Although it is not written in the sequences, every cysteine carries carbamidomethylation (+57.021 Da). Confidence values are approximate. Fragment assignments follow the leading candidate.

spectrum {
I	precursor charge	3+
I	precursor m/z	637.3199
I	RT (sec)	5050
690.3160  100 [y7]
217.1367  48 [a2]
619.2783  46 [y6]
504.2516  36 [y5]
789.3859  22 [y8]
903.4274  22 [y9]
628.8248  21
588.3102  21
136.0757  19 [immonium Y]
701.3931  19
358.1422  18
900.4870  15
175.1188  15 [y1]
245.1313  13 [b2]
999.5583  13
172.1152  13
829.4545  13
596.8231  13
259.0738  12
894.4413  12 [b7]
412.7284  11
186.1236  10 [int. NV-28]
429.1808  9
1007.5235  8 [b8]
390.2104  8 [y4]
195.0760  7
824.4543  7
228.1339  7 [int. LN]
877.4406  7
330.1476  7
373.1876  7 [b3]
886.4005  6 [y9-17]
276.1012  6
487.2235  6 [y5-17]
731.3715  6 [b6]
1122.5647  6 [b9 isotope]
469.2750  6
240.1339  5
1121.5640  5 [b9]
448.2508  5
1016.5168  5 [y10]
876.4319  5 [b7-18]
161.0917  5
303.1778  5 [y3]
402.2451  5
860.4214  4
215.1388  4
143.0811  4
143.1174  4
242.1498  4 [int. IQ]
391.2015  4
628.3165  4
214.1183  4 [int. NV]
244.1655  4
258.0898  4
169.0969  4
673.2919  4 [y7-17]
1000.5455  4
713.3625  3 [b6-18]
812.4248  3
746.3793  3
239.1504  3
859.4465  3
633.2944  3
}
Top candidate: MIQKETYLNVADNSGAR
Assignment confidence: near certain, 99%
Modifications: none | Error: +0.8 ppm | Intensity explained: 59% | Cleavages seen: 12 of 16 | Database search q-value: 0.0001 | Residues the ladder does not order: M1-I2, K4-T6, G15-A16
Another precursor seems to contribute: QM(ox)VAQLGENIR/2 at m/z 637.83, with b2 = 276.10 | y3 = 402.25 | y5 = 588.31 | y6 = 701.39 | y7 = 829.45 | y8 = 900.49 | y9 = 999.56

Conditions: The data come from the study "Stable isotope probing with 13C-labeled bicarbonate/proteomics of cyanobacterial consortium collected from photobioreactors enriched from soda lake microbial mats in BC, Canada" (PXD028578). Conditions of this sample: organism: cyanobacterial consortium (Candidatus Phormidium alkaliphilum with heterotrophic bacteria); material: cell pellet; treatment: 13C-bicarbonate (2% 13C); setting: stirred photobioreactor, 16:8 h light:dark. The peptides result from digestion with trypsin. Peptides were fragmented with HCD and the spectra were recorded on Q Exactive.